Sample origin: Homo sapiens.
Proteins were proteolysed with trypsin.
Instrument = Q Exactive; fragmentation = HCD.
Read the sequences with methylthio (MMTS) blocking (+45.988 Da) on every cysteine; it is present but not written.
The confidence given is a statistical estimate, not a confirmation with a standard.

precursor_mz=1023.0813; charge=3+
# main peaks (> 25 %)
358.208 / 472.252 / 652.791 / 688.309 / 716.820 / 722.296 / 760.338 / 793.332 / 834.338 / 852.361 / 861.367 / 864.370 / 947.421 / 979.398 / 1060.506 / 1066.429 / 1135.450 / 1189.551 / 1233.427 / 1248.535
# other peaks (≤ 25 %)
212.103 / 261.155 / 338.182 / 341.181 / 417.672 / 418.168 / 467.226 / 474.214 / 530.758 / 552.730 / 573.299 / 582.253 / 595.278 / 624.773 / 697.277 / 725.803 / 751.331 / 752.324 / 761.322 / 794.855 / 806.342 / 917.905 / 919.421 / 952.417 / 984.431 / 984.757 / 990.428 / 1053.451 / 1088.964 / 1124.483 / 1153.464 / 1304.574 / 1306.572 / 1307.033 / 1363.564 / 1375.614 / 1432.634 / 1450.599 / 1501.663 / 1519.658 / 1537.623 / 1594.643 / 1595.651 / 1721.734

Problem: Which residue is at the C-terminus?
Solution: Lysine, K.

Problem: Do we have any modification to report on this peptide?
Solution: Yes. Mods: phosphorylation on S18.

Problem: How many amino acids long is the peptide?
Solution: Its length is 28 residues.

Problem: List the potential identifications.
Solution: LSHEDDHILEDAGSSDIS[Phospho]SDAACTNPNK
Confidence: 0.95

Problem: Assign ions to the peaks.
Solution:
- y2, 261.155
- y3, 358.208
- y4, 472.252
- y5, 573.299
- y6, 722.296
- y7, 793.332
- y8, 864.370
- y9, 979.398
- y10, 1066.429
- y11, 1233.427
- b3, 338.182
- b4, 467.226
- b5, 582.253
- b6, 697.277
- b7, 834.338
- b7++, 417.672
- b8, 947.421
- b8++, 474.214
- b9, 1060.506
- b9++, 530.758
- b10, 1189.551
- b10++, 595.278
- b11, 1304.574
- b11++, 652.791
- b12, 1375.614
- b12++, 688.309
- b13, 1432.634
- b13++, 716.820
- b14, 1519.658
- b14++, 760.338
- b16, 1721.734
- b16++, 861.367
- b17++, 917.905
- y3-NH3, 341.181
- y11-H3PO4, 1135.450
- y12-H3PO4, 1248.535
- y12-H3PO4++, 624.773
- y13-H3PO4, 1363.564
- y14-H3PO4, 1450.599
- y14-H3PO4++, 725.803
- y15-H3PO4, 1537.623
- y16-H3PO4, 1594.643
- b14-H2O, 1501.663
- b14-H2O++, 751.331
- b16-H2O++, 852.361
- b18-H3PO4++, 952.417
- b20-H3PO4++, 1053.451
- b21-H3PO4++, 1088.964
- b22-H3PO4++, 1124.483
- a7, 806.342
- a8, 919.421
- prec-H3PO4+++, 990.428
- int. NP, 212.103
- y16-H3PO4 13C, 1595.651